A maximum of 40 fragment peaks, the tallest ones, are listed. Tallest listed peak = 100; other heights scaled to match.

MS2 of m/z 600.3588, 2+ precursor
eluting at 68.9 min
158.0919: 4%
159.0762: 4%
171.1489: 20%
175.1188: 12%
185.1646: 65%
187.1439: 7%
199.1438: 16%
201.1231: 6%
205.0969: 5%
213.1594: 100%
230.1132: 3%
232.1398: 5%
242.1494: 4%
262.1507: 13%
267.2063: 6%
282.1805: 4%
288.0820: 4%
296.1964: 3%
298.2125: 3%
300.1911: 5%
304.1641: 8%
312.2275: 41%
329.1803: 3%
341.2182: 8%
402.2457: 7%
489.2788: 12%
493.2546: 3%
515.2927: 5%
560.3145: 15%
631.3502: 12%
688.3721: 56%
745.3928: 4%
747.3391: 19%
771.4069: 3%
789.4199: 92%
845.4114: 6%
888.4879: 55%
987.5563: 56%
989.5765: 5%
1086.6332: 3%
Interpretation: IVVVTGAASGIGR
Match probability: 0.99
Elemental formula: C52H94N16O16; Error: -0.3 ppm; Intensity explained: 86%; Source protein: Oxidoreductase, short chain dehydrogenase/reductase family (SPO1957, Q5LS13); Protein's organism: Ruegeria pomeroyi; Neutral mass: 1198.703 Da
Interpreted peaks:
158.0919: 4% y1-NH3
159.0762: 4% internal TG
171.1489: 20% internal VV-CO
175.1188: 12% y1
185.1646: 65% a2
187.1439: 7% unknown
199.1438: 16% internal VV
201.1231: 6% internal VT
205.0969: 5% unknown
213.1594: 100% b2
230.1132: 3% internal TGA
232.1398: 5% y2
242.1494: 4% unknown
262.1507: 13% unknown
267.2063: 6% unknown
282.1805: 4% internal VVT-H2O
288.0820: 4% unknown
296.1964: 3% unknown
298.2125: 3% internal VVV
300.1911: 5% internal VVT
304.1641: 8% unknown
312.2275: 41% b3
329.1803: 3% internal VTGA
341.2182: 8% unknown
402.2457: 7% y4
489.2788: 12% y5
493.2546: 3% unknown
515.2927: 5% unknown
560.3145: 15% y6
631.3502: 12% y7
688.3721: 56% y8
745.3928: 4% unknown
747.3391: 19% unknown
771.4069: 3% y9-H2O
789.4199: 92% y9
845.4114: 6% unknown
888.4879: 55% y10
987.5563: 56% y11
989.5765: 5% unknown
1086.6332: 3% y12

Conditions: Species listed for the study: Alteromonas macleodii and Ruegeria pomeroyi DSS-3. Experimental condition: strain: DSS-3; material: cells; medium: acetate. The digesting enzyme was trypsin. The data come from Orbitrap Fusion.